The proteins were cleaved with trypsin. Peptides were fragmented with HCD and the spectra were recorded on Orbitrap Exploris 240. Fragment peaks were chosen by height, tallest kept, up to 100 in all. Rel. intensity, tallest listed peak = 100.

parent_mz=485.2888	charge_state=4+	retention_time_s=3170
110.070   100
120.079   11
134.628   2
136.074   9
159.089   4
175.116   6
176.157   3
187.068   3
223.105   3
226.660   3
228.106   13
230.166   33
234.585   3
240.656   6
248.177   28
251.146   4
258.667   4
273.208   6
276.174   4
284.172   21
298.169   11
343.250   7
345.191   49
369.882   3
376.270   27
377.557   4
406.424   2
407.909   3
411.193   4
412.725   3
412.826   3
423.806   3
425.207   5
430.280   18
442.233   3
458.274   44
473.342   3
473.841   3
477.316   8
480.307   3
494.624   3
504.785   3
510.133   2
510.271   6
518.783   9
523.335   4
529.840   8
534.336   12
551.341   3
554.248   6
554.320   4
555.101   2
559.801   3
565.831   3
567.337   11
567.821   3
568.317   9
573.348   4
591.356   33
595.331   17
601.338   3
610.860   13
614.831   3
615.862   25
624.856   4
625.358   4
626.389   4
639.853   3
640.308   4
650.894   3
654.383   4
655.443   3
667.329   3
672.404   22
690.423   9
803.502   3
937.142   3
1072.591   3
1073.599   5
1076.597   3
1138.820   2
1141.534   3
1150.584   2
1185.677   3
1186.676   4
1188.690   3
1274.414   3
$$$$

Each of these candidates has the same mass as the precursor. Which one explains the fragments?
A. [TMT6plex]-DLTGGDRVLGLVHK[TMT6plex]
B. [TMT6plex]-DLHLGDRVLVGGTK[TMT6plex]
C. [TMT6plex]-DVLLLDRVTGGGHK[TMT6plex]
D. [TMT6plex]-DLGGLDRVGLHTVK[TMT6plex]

B fits best.

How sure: very strong
Labelled peaks: [(110.07, "imm(H)"), (230.17, "whole tag"), (251.15, "internal-LH"), (258.67, "y3-H2O++"), (298.17, "b3++"), (345.19, "b1"), (376.27, "y1"), (430.28, "a2"), (442.23, "internal-LGDR"), (458.27, "b2"), (477.32, "y2"), (510.27, "b7-NH3++"), (518.78, "b7++"), (529.84, "y8++"), (534.34, "y3"), (559.80, "b8-NH3++"), (567.34, "a3"), (568.32, "b8++"), (573.35, "y4-H2O"), (591.36, "y4"), (595.33, "b3"), (615.86, "y10++"), (624.86, "b9++"), (625.36, "b9++ isotope"), (672.40, "y11++"), (690.42, "y5"), (803.50, "y6")]